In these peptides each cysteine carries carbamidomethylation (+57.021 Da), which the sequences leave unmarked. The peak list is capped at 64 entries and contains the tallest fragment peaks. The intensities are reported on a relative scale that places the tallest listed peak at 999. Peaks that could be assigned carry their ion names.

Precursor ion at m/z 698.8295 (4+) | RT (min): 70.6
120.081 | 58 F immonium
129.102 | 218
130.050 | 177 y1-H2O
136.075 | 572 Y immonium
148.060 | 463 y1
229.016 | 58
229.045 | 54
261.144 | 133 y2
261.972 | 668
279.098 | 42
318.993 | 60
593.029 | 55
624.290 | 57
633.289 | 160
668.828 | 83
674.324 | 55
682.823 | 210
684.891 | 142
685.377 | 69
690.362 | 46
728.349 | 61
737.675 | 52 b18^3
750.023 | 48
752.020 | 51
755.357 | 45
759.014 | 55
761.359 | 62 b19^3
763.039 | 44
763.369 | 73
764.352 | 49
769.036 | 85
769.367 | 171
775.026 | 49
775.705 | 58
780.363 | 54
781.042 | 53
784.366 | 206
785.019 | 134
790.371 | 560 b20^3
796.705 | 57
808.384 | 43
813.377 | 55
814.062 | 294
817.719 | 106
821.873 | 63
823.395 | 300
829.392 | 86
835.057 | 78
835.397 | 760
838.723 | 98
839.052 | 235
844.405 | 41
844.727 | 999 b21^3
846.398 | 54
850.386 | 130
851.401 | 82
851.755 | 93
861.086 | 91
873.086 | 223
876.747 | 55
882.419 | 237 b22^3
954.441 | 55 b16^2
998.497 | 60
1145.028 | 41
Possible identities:
* KETRASERAEMM[Oxidation]ELNDRFASYIE	about even
* KETRASERAEM[Oxidation]MELNDRFASYIE	about even
The fragments leave the site open.
Species: Homo sapiens

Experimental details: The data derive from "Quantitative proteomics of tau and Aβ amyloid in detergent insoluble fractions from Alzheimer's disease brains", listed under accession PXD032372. The sample under study is from Homo sapiens. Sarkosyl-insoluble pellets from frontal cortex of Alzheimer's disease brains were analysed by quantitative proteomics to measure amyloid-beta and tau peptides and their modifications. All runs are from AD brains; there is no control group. The sample: material: frontal cortex; clinical group: Alzheimer's disease. The proteins underwent Lys-N digestion. Instrument: Orbitrap Eclipse, HCD.